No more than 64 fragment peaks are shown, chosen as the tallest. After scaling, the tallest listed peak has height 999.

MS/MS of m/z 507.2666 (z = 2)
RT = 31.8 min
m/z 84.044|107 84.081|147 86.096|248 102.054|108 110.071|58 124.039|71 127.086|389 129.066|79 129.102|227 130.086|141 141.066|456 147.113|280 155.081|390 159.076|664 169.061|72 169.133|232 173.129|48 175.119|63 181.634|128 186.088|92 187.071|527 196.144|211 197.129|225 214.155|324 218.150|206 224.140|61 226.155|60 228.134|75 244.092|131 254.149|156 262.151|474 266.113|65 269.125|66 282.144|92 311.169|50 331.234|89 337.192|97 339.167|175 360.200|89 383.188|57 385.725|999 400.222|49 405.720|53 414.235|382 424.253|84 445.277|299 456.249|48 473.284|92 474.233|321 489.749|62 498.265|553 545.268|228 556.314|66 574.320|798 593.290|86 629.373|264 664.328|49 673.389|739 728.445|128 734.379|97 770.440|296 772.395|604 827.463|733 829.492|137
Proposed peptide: GEGPVENLAK [very strong, 99%]
Matched intensity: 65%; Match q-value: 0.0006; Observed mass: 1012.519 Da; Order not fixed by the main ion series: G1-E2
Peak assignments:
84.044  Imm-E-H2O
84.081  Imm-K-NH3
86.096  Imm-L/I
102.054  Imm-E
127.086  GP-CO internal
129.102  y1-H2O
130.086  y1-NH3
147.113  y1
155.081  GP internal
159.076  a2
169.061  b2-H2O
169.133  PV-CO internal
187.071  b2
197.129  PV internal
218.150  y2
228.134  NL internal
244.092  b3
254.149  GPV internal
331.234  y3
385.725  y7++
405.720  y8-NH3++
414.235  y8++
445.277  y4
456.249  VENL internal
498.265  prec-H2O++
556.314  y5-H2O
574.320  y5
673.389  y6
770.440  y7
827.463  y8

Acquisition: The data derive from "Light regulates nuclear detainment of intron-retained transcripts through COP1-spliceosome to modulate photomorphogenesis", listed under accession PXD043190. The sample comes from Arabidopsis thaliana. Sample conditions: genotype: DCS2 overexpression (YFP tag); treatment: immunoprecipitation bait DCS2 (YFP tag). The proteins had been digested by trypsin. Mass spectrometer: Orbitrap Fusion. Fragmentation method: HCD.